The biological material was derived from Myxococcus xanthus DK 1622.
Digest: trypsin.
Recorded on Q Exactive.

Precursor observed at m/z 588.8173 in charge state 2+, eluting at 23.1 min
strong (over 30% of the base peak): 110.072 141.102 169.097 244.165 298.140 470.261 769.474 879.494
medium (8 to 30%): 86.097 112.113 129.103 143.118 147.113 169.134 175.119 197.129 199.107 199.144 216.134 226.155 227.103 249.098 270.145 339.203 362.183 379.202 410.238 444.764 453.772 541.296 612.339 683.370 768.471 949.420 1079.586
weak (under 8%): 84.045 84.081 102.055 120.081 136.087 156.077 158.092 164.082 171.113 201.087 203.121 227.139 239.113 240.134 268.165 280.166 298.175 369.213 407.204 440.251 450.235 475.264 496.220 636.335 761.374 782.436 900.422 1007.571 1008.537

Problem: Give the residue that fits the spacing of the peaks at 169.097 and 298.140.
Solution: Between the peaks lies a gap of 129.043, matching glutamate (E), for which the residue mass is 129.043.

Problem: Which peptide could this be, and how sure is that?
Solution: PAEPVAAAPEPK
Posterior probability: 99%

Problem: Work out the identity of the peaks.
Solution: {"immonium E-18": 84.05, "immonium K-17": 84.08, "immonium E": 102.06, "y1-18": 129.10, "a2": 141.10, "internal VA-28": 143.12, "y1": 147.11, "b2": 169.10, "internal PV-28": 169.13, "internal VA": 171.11, "internal PV": 197.13, "internal EP-28": 199.11, "internal AE": 201.09, "y2-18": 226.16, "internal EP": 227.10, "y2-17": 227.14, "internal AAP": 240.13, "y2": 244.17, "internal PVA": 268.17, "a3": 270.15, "b3": 298.14, "internal PVAA": 339.20, "internal PVAAA": 410.24, "y9^2": 440.25, "y4": 470.26, "y5": 541.30, "y6": 612.34, "b7": 636.34, "y7": 683.37, "y8": 782.44, "y9": 879.49, "y10": 1008.54}

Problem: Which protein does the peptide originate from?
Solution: SNF2/helicase domain protein (MXAN_5351, Q1D1H2), residues 116 to 127.